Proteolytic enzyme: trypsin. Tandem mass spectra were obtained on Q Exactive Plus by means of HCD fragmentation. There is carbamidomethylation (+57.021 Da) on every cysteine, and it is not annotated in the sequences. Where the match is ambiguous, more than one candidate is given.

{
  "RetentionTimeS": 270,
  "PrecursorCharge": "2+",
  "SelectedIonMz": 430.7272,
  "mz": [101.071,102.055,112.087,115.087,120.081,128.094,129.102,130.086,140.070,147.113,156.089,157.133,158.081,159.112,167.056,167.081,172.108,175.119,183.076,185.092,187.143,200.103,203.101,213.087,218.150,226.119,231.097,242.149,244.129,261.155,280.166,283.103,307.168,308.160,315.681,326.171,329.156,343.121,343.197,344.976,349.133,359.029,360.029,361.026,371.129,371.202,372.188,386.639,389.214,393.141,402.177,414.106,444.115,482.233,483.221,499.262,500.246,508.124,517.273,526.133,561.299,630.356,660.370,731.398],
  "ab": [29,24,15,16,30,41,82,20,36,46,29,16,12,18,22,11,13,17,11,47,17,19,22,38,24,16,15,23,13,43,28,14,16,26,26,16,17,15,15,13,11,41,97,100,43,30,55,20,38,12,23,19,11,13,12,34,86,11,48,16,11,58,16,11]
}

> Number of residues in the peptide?
It contains 7 residues.

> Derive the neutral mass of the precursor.
It comes to 859.440 Da, via (m/z − 1.00728) × 2.

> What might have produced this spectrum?
ETLQQNK
Certainty: 99%
Also possible: none close

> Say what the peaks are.
101.071 [Imm-Q]; 102.055 [a1]; 129.102 [y1-H2O]; 130.086 [y1-NH3]; 147.113 [y1]; 203.101 [a2]; 213.087 [b2-H2O]; 231.097 [b2]; 244.129 [y2-NH3]; 261.155 [y2]; 307.168 [y5-NH3 2+]; 315.681 [y5 2+]; 326.171 [b3-H2O]; 343.197 [int. TLQ]; 371.202 [y3-H2O]; 372.188 [y3-NH3]; 389.214 [y3]; 499.262 [y4-H2O]; 500.246 [y4-NH3]; 517.273 [y4]; 630.356 [y5]; 731.398 [y6]